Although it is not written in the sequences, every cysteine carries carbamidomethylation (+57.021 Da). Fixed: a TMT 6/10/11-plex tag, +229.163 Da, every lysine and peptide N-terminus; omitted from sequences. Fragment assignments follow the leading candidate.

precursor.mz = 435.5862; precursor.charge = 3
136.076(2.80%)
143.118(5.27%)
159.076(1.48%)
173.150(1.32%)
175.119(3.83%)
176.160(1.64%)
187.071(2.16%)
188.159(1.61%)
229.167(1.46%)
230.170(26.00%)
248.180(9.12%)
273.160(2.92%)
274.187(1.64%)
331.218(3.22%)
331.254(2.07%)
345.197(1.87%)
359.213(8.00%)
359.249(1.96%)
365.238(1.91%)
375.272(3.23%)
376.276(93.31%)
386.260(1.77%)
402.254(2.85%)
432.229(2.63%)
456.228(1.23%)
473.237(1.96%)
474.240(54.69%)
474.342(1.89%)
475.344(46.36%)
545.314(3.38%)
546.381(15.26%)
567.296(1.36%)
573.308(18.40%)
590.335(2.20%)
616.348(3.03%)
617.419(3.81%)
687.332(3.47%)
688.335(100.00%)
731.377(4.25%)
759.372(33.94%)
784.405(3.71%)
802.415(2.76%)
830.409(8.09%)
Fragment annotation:
159.076 → internal DA-CO
187.071 → internal DA
230.170 → whole tag
331.218 → a1
359.213 → b1
359.249 → y1-NH3
376.276 → y1
456.228 → b2-H2O
474.240 → b2
475.344 → y2
545.314 → a3
546.381 → y3
573.308 → b3
617.419 → y4
688.335 → b4
731.377 → a5
759.372 → b5
802.415 → a6
830.409 → b6
Best candidate: EDVDAAVK
Certainty: 99%
Molecular formula: C51[13C]8H99N11[15N]2O19
Monoisotopic mass: 1303.7389 Da
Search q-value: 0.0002
Organism: Homo sapiens

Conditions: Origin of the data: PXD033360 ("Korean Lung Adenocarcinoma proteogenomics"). Sample origin: Homo sapiens. Sample details: material: lung tissue; clinical group: never-smoker lung adenocarcinoma without EGFR or ALK alteration; extract: tryptic peptides, high-pH reversed-phase fraction, global proteome; fraction: 13. The protein sample was treated with trypsin for digestion. Instrument = Q Exactive; fragmentation = HCD.